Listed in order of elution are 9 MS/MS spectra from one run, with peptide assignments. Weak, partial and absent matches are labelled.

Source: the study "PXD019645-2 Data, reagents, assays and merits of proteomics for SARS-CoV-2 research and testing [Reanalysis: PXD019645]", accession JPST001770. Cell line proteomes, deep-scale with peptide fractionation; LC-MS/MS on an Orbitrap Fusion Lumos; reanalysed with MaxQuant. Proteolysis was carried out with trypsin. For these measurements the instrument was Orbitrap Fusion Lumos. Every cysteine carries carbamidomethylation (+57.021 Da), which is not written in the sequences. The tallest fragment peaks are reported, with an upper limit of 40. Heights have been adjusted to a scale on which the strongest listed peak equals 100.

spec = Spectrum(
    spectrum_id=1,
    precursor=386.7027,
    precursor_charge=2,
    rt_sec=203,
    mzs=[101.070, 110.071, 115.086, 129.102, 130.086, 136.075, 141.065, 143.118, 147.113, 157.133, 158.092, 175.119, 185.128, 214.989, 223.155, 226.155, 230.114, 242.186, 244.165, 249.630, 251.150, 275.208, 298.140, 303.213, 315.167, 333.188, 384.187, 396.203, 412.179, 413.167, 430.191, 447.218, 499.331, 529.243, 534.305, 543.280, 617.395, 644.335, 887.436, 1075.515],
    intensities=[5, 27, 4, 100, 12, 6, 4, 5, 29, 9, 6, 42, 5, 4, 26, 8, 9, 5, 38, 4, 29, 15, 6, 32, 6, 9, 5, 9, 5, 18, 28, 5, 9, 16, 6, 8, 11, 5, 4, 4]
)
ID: unknown

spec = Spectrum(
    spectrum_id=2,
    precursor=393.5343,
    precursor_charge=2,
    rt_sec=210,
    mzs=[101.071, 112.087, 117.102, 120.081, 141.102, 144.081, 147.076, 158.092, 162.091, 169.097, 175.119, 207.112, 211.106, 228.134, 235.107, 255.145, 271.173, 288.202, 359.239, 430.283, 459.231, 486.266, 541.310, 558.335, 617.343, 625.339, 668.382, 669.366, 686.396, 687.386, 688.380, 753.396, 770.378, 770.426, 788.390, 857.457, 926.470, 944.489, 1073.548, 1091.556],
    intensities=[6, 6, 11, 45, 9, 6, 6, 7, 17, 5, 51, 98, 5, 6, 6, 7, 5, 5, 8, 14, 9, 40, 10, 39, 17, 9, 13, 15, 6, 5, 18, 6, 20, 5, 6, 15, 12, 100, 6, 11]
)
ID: unassigned

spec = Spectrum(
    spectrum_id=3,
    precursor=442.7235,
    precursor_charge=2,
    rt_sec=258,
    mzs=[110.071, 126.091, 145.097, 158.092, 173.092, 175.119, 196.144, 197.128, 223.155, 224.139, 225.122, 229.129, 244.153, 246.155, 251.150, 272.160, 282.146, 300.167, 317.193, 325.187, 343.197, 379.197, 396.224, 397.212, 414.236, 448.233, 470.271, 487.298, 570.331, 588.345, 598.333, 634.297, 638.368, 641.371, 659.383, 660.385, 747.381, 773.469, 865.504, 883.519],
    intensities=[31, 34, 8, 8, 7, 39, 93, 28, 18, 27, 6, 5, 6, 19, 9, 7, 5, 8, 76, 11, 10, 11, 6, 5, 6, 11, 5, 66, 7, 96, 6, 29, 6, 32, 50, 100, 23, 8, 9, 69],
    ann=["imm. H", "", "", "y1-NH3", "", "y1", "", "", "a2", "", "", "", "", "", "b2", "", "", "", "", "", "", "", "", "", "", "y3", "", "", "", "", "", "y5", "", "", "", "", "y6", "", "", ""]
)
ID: HLADCIR (75%)

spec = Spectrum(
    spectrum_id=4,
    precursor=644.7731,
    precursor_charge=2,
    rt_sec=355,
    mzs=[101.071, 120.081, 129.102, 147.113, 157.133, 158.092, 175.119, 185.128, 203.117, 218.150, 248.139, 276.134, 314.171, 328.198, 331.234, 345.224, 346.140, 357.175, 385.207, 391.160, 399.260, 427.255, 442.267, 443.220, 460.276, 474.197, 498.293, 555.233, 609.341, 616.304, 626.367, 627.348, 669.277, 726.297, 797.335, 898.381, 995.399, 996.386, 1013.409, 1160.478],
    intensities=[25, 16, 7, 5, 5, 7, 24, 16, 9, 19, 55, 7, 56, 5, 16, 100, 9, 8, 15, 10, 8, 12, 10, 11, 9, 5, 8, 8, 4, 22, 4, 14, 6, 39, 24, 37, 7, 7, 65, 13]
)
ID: none found

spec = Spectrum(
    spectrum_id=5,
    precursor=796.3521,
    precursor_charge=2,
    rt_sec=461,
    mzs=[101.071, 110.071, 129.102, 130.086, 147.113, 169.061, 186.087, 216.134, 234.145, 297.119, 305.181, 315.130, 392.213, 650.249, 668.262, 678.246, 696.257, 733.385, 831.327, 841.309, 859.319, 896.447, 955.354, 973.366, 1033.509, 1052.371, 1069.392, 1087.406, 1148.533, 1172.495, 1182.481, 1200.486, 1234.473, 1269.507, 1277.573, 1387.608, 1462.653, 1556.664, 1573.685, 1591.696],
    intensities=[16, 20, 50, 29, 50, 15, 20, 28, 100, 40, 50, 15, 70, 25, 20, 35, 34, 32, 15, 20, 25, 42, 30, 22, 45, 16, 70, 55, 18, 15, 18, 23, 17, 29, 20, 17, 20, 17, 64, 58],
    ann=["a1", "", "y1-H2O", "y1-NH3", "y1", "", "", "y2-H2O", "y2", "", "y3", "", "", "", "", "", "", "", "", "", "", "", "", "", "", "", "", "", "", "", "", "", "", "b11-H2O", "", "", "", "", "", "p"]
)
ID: QDLDLEEEEDAASK (40%)

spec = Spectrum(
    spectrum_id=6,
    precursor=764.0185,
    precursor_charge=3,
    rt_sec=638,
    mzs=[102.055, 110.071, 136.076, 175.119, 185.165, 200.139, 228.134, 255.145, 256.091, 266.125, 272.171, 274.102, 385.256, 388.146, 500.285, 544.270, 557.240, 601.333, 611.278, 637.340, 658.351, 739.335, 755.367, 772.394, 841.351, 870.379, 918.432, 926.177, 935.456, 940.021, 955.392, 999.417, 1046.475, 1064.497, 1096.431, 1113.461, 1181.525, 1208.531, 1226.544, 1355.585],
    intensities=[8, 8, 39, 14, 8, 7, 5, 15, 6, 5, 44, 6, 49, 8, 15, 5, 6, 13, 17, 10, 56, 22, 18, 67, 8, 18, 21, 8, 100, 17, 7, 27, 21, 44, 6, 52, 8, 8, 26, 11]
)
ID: unknown

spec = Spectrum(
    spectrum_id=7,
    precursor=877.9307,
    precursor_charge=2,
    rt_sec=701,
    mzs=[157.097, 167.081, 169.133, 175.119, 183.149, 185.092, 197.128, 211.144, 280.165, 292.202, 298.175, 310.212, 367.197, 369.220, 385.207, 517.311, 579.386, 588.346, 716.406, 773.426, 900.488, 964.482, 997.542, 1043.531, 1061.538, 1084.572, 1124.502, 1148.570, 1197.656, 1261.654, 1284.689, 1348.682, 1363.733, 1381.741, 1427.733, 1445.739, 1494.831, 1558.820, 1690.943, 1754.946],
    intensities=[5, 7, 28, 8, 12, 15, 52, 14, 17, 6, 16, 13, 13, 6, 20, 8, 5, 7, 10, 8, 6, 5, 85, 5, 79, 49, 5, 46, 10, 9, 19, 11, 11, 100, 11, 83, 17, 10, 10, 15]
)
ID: unassigned

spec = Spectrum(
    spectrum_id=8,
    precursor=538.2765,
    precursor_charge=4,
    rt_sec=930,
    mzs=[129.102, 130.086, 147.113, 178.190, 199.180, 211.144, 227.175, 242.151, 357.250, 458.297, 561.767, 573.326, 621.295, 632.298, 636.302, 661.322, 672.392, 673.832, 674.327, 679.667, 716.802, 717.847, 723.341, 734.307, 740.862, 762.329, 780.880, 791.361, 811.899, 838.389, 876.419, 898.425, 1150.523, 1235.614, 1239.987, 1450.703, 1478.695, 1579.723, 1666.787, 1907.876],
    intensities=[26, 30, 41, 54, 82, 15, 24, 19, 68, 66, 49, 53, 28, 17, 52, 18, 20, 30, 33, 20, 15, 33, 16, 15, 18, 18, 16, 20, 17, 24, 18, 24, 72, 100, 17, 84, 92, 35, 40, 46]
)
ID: unassigned

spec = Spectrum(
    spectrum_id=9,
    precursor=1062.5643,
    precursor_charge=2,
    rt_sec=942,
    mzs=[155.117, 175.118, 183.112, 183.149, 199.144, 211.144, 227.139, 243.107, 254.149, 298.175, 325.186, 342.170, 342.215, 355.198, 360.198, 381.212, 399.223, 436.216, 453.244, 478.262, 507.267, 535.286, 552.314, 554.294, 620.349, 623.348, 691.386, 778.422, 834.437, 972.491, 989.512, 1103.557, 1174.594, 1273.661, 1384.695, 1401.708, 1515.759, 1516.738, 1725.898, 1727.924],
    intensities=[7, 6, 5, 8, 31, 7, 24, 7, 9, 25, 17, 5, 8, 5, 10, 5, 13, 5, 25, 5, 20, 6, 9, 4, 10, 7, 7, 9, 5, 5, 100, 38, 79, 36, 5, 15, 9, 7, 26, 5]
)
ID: no reliable match